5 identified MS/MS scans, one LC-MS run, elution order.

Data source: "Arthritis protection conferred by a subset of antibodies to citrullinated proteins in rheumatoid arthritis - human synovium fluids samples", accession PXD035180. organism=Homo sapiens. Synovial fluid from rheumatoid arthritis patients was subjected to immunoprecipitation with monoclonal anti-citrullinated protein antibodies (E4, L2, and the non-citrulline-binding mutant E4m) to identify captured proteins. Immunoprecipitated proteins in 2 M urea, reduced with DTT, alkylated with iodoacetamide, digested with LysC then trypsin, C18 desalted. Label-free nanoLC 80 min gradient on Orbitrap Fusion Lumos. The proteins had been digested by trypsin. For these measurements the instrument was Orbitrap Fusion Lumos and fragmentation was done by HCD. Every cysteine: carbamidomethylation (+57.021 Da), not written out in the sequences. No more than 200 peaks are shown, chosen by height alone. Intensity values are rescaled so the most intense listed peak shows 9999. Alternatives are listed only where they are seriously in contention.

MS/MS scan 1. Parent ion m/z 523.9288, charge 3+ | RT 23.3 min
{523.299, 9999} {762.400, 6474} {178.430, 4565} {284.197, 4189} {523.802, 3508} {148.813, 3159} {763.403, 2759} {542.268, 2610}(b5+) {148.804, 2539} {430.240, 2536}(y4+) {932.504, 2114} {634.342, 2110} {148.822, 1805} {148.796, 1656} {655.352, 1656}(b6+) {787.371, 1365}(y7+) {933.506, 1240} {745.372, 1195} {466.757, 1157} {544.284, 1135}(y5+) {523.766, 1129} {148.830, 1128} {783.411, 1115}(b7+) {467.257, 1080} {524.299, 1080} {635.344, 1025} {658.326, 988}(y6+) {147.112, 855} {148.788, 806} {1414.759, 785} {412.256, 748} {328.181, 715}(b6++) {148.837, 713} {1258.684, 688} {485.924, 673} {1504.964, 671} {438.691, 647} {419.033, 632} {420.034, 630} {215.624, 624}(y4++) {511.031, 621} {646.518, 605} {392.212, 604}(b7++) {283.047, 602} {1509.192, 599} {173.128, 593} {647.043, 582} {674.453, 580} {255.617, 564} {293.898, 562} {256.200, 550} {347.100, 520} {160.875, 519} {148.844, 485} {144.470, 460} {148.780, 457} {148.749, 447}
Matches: {"NRGVDLQENNPASR": 0.90}
PTMs: none
Protein: Ras-related protein Rab-5C (RAB5C, P51148)

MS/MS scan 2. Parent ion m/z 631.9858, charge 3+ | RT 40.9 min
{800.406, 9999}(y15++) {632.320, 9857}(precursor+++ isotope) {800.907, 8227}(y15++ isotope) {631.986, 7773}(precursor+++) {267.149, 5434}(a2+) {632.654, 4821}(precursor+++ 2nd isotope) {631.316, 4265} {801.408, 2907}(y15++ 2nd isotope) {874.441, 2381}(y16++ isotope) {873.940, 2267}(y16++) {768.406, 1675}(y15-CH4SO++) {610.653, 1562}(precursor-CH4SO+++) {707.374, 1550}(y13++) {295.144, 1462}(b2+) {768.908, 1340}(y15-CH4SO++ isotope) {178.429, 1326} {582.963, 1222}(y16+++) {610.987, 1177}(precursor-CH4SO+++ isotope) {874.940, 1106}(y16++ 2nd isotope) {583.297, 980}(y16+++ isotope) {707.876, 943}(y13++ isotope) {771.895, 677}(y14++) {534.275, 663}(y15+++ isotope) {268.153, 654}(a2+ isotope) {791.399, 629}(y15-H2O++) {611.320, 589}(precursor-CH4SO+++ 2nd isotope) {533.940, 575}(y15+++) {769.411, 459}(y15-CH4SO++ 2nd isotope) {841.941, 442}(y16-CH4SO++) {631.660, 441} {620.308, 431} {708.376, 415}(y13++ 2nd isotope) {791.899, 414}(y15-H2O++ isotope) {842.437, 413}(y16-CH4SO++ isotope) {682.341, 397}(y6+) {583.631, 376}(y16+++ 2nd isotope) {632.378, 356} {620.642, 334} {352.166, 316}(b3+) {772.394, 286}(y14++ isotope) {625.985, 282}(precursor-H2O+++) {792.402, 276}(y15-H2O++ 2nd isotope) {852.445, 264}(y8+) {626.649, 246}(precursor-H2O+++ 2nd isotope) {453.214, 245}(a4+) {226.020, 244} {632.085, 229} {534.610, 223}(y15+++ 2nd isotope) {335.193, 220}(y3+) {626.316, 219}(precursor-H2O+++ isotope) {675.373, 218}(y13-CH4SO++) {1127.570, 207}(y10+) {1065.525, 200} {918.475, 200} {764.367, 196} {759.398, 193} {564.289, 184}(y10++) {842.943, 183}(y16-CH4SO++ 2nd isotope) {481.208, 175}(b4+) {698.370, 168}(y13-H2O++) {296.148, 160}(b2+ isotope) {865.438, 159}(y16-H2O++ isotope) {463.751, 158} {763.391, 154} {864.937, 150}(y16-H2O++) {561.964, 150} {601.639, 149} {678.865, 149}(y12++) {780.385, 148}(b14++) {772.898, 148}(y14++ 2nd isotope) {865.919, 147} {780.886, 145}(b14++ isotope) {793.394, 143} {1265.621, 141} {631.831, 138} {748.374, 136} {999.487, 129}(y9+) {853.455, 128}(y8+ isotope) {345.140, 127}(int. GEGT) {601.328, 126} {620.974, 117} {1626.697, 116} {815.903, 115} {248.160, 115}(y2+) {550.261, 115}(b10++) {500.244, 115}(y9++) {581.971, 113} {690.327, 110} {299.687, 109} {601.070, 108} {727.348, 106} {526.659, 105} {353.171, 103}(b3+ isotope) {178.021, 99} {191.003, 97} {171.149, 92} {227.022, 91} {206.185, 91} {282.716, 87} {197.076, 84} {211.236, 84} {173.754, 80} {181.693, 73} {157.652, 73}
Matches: {"FFGEGTKKM[Oxidation]GLAFESTK": 0.99}
PTMs: oxidation on M9
Protein: Apolipoprotein B-100 (APOB, P04114)

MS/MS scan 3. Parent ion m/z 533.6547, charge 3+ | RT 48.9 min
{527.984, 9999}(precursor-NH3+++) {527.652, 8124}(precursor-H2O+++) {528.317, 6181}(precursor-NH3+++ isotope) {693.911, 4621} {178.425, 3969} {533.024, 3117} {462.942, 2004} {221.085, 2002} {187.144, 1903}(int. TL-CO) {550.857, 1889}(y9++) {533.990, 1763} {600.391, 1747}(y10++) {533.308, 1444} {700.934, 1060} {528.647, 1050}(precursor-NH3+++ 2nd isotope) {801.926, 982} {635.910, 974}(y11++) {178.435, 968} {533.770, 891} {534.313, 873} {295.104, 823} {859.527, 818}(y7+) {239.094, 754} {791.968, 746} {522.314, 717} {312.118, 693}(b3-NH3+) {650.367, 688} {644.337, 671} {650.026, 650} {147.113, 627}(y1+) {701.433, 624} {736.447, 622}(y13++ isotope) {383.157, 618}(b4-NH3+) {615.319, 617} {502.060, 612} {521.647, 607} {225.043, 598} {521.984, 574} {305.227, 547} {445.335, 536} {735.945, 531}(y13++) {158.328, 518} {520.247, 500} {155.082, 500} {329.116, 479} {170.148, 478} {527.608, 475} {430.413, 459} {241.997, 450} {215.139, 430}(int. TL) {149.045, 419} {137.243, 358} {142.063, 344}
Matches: {"QAEAVLKTLQELKK": 0.90}
PTMs: none
Protein: Apolipoprotein B-100 (APOB, P04114)

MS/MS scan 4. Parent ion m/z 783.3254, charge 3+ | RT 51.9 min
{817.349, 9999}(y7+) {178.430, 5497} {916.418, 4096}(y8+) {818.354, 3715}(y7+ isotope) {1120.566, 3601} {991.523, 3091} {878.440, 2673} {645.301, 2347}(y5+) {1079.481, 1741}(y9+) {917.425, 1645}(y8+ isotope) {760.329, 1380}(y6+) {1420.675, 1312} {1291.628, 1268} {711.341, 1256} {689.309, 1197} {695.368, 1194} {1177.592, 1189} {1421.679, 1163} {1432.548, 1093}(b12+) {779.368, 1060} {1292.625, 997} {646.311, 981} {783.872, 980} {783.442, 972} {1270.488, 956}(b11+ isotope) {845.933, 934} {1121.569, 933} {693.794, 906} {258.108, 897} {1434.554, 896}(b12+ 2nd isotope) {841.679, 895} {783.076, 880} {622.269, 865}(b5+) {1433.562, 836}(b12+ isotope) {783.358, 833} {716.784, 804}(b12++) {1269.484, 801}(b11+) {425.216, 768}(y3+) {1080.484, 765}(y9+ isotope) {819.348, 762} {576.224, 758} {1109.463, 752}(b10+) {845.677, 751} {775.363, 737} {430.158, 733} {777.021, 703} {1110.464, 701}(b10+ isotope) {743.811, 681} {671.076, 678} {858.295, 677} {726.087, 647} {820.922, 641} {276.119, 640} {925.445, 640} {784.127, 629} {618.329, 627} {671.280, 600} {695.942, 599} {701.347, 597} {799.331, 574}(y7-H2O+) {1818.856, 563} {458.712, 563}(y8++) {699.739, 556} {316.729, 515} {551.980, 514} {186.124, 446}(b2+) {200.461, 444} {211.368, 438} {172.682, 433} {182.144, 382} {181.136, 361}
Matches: {"GKFCEIGSDDCYVGDGYSYR": 0.90}
PTMs: only the fixed ones
Protein: Factor VII-activating protease (HABP2, Q14520)

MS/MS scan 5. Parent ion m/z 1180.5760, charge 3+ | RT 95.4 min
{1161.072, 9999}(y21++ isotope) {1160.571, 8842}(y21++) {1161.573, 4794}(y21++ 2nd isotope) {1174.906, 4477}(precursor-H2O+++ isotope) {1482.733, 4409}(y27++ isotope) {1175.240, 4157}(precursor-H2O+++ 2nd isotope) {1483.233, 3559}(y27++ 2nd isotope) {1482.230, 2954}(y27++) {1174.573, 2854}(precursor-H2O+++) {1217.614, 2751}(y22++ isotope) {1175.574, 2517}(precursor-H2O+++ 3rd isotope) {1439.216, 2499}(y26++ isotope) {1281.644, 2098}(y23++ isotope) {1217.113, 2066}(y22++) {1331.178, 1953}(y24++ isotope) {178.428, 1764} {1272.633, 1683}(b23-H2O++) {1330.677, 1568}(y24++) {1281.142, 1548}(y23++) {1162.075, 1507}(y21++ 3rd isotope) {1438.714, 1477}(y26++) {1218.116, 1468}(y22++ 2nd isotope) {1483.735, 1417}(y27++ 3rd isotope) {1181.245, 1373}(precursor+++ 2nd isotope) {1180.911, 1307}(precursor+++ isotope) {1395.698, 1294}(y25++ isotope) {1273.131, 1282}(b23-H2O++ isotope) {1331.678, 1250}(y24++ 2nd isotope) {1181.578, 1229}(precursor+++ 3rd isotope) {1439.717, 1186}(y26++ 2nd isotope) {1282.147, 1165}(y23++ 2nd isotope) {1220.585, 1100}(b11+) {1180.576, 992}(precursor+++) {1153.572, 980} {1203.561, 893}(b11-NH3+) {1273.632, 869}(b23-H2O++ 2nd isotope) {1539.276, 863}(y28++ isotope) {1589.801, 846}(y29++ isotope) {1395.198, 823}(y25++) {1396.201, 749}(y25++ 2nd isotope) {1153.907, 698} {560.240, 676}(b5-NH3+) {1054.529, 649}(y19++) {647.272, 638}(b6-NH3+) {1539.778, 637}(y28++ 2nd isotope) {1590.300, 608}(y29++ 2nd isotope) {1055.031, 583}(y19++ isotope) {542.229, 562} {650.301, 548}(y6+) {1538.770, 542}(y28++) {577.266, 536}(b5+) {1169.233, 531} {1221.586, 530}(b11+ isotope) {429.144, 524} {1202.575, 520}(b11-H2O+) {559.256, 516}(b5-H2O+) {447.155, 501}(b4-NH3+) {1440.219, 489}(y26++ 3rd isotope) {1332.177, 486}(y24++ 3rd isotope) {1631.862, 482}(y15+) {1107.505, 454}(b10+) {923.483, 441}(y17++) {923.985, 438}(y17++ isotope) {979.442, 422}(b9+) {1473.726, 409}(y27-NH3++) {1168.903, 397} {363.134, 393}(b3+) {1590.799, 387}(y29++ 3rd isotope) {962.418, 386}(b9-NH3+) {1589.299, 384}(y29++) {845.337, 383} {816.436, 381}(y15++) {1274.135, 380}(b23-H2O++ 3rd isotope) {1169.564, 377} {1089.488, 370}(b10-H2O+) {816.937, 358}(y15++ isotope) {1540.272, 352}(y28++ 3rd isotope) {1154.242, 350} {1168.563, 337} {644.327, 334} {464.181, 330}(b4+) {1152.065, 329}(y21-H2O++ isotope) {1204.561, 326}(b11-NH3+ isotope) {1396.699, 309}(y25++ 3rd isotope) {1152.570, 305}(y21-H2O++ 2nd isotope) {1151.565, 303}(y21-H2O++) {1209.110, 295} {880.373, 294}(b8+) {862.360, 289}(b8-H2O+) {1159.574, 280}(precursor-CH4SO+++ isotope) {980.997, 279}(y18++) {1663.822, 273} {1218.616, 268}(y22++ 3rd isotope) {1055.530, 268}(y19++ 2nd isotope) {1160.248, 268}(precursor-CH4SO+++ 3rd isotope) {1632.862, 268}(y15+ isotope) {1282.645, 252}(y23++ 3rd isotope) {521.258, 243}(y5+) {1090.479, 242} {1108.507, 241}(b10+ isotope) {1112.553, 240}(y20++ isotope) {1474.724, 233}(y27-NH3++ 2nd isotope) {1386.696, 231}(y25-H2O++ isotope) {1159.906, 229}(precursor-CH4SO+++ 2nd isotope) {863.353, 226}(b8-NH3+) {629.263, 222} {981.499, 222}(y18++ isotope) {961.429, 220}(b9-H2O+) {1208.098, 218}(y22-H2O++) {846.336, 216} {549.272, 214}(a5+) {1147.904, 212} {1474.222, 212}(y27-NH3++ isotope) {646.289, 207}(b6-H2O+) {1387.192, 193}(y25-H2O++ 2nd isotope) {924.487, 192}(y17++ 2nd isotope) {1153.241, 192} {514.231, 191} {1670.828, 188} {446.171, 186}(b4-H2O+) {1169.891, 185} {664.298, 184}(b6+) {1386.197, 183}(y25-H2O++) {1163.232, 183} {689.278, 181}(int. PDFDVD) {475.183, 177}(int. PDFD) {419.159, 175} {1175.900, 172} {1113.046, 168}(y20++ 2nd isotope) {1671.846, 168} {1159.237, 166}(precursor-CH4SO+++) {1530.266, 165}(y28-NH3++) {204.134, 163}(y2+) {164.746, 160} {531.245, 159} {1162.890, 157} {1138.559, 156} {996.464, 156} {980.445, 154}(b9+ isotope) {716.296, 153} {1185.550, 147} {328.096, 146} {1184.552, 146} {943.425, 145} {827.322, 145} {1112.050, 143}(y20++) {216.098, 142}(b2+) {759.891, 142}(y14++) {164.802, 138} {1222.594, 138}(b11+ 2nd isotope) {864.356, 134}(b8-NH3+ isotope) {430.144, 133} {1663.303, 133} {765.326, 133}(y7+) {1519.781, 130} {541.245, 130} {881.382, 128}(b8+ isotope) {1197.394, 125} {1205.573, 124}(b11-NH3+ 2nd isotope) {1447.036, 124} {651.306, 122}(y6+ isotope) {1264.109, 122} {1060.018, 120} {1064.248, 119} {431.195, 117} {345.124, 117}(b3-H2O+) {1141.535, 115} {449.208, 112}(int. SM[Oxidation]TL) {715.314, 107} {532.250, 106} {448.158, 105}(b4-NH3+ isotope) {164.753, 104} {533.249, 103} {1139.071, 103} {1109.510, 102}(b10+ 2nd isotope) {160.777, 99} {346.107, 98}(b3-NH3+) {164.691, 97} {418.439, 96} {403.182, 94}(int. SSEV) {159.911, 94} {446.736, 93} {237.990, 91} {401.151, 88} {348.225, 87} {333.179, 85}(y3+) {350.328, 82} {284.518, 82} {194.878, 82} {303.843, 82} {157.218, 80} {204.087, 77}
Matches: {"QSM[Oxidation]TLSSEVQIPDFDVDLGTILRVNDESTEGK": 0.99}
PTMs: oxidation on M3
Protein: Apolipoprotein B-100 (APOB, P04114)